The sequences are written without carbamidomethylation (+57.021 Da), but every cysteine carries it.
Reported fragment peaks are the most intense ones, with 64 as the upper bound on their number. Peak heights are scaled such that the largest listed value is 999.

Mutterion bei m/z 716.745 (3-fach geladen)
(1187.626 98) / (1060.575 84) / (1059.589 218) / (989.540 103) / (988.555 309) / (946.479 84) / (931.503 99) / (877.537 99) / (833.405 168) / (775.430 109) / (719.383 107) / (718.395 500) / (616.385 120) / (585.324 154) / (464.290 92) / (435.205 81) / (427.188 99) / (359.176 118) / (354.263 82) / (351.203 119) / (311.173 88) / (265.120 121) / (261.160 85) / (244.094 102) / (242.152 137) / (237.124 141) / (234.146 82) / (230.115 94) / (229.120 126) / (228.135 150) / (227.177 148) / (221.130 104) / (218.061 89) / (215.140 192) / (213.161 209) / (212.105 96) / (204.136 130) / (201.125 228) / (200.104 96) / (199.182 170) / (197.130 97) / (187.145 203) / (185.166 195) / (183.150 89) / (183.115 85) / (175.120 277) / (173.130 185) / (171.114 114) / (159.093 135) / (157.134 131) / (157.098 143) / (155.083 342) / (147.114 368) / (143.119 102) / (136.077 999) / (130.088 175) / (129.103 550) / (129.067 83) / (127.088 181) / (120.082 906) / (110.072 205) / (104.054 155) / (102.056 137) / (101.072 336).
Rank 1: GVAGAGVISLYDQLQVILFGK
Probability correct: 0.90
Chemical formula: C100H162N24O28; Share of listed intensity explained: 38%; Cleavages seen: 7 of 20
Identified fragments:
ion	m/z
Q immonium	101.07
F immonium	120.08
a2+	129.10
y1-NH3+	130.09
Y immonium	136.08
y1+	147.11
b2+	157.10
int(AGA)	200.10
y2+	204.14
b3+	228.14
y3+	351.20
y4+	464.29
b11+	988.56

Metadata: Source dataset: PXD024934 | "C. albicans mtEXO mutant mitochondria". The analysed material came from Candida albicans. The sample: material: isolated mitochondria; extract: FASP trypsin digest. Cleaved with trypsin. Instrument: LTQ Orbitrap Elite (fragmentation by HCD).